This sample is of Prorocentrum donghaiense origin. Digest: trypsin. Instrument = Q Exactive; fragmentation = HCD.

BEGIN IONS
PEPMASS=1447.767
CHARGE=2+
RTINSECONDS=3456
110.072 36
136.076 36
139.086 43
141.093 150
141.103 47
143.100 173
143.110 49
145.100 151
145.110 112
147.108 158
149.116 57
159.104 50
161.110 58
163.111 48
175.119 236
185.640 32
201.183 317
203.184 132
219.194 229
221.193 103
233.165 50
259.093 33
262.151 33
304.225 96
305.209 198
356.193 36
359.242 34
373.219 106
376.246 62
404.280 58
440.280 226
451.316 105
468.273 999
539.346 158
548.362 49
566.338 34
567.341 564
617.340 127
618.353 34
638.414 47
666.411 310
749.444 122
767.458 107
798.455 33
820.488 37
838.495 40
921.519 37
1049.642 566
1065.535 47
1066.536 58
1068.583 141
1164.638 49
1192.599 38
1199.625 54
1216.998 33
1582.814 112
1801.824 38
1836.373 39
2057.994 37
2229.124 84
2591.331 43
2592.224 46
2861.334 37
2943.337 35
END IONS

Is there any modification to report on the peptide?
Modified: yes (an iTRAQ 8-plex tag on the N-terminus and an iTRAQ 8-plex tag on K15).

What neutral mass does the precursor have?
2893.519 Da, calculated as (m/z − 1.00728) × 2.

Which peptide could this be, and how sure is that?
{"[iTRAQ8plex]-YVVTATEMLASMEDK[iTRAQ8plex]PFPTR": "99%"}

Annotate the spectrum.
{"b1": 468.273, "y6": 1049.642, "b2": 567.341, "b3": 666.411, "y1": 175.119, "a1": 440.280, "a2": 539.346, "b7": 1068.583, "y5": 617.340, "b4-H2O": 749.444, "y11": 1582.814, "b4": 767.458, "y3": 373.219, "y17": 2229.124, "b8": 1199.625, "a3": 638.414, "b5": 838.495, "b5-H2O": 820.488, "y3-NH3": 356.193, "imm. Y": 136.076}